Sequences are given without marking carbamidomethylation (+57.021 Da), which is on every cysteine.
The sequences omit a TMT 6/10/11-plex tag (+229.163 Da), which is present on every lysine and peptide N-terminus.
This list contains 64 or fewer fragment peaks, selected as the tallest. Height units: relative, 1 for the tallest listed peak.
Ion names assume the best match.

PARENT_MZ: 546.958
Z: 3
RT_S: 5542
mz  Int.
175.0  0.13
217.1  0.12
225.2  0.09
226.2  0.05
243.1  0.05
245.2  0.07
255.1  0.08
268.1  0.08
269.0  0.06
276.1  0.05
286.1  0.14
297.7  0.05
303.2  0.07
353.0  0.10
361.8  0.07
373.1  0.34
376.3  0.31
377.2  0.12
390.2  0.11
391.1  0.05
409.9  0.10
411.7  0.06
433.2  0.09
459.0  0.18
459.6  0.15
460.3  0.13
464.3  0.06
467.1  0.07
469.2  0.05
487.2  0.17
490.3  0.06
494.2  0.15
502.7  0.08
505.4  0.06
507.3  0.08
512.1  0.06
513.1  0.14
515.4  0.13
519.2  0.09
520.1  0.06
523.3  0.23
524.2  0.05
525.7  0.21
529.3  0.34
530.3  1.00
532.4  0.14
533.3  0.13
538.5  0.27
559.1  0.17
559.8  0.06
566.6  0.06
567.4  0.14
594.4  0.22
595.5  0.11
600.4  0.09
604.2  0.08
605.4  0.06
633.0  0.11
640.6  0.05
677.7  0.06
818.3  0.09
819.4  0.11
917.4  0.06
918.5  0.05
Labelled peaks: y3 2+ = 297.7; y4 2+ = 361.8; y1 = 376.3; b5 2+ = 409.9; y2-H2O = 505.4; y2 = 523.3; y2 13C = 524.2; b8 2+ = 559.1; y3 = 594.4; y3 13C = 595.5; b3 = 604.2; b5 = 818.3; b6 = 917.4
Ranking:
1. NMEVDVQAM[Oxidation]K (prob. 0.99)
Mods: oxidation on M9
Chemical formula: C63[13C]8H121N15[15N]2O22S2
Calculated monoisotopic mass: 1637.8523 Da
Explained intensity: 20%
Organism: Mus musculus
Stretches of unproven order: N1-E3, V4-D5

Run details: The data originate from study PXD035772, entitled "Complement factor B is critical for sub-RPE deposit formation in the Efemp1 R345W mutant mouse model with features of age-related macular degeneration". Biological source: Mus musculus. The digestion used trypsin. Setup: Orbitrap Fusion Lumos, CID. Fragment masses are of low resolution, good to about 0.5 m/z.